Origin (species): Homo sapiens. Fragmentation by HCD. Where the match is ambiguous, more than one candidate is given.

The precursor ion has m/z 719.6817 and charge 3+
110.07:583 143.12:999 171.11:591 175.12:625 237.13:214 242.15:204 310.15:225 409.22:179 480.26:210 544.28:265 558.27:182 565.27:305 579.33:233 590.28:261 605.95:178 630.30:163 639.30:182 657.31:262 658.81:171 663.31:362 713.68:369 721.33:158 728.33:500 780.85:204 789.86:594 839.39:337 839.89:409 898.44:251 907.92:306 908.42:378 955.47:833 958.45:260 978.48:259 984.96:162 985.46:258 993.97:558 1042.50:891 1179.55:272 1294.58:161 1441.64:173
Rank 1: AVATHVHFDHSGGLYQFDR - secure
Chemical formula: C97H137N29O28
Calculated mass: 2156.0188 Da
Precursor mass error: +2.1 ppm
Intensity explained: 92%
Bond coverage: 15 of 18
From protein: Acyl-coenzyme A thioesterase MBLAC2 (MBLAC2, Q68D91)
Residues: 79-97
Protein's organism: Homo sapiens
Residues the ladder does not order: A1-V2, Q16-D18
Labelled peaks: 175.12 is y1, 565.27 is y4, 728.33 is y5, 898.44 is y7, 955.47 is y8, 1042.50 is y9, 1179.55 is y10, 590.28 is y10++, 1294.58 is y11, 1441.64 is y12, 721.33 is y12++, 789.86 is y13++, 839.39 is y14++, 907.92 is y15++, 958.45 is y16++, 639.30 is y16+++, 993.97 is y17++, 171.11 is b2, 242.15 is b3, 480.26 is b5, 579.33 is b6, 978.48 is b9, 558.27 is b10++, 630.30 is b12++, 658.81 is b13++, 780.85 is y13-H2O++, 984.96 is y17-H2O++, 985.46 is y17-NH3++, 143.12 is a2, 713.68 is parent-H2O+++, 237.13 is internal HV, 310.15 is internal ATH, 409.22 is internal VATH, 110.07 is Imm-H, 839.89 is y14++ isotope, 908.42 is y15++ isotope